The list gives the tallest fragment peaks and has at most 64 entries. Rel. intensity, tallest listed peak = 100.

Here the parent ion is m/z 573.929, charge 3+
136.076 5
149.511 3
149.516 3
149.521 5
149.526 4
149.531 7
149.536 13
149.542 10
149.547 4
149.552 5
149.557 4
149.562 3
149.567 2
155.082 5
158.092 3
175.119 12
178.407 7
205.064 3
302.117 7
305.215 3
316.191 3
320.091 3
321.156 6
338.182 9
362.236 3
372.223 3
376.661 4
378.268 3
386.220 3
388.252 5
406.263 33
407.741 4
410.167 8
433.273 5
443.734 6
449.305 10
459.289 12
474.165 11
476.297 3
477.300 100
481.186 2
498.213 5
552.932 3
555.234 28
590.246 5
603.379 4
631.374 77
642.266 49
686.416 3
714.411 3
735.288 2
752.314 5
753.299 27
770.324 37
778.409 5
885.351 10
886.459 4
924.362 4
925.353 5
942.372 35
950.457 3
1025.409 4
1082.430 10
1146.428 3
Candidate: (+304.21)-TAPGM(+15.99)GDQSGC(+57.02)YR
Confidence in the match: very high, 99%
PTMs: a TMTpro tag on the N-terminus, oxidation on M5 and carbamidomethylation on C11 | Cleavages seen: 12 of 12 | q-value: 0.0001 | Residues whose order the peaks leave open: none
Labelled peaks:
477.300  b2
631.374  b4
642.266  y5
770.324  y6
942.372  y8
406.263  b1
555.234  y4
753.299  y6-17
175.119  y1
459.289  b2-18
474.165  PGM(+15.99)GD internal
449.305  a2
1082.430  y10-64
885.351  y7
338.182  y2
302.117  PGM(+15.99) internal
321.156  y2-17
778.409  b5
155.082  PG internal
752.314  y6-18
925.353  y8-17
136.076  immonium Y
498.213  y3
376.661  y6-18^2
886.459  b7-64
924.362  y8-18
603.379  a4
1025.409  y9-64
205.064  GM(+15.99) internal
950.457  b7
158.092  y1-17
305.215  cleaved tag
714.411  b5-64
1146.428  y10
378.268  a1
320.091  M(+15.99)GD internal
481.186  y3-17

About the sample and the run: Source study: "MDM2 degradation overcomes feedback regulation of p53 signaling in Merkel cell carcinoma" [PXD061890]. The origin of the sample is Homo sapiens. Digest: trypsin. How were the spectra acquired? On Orbitrap Fusion Lumos, using HCD.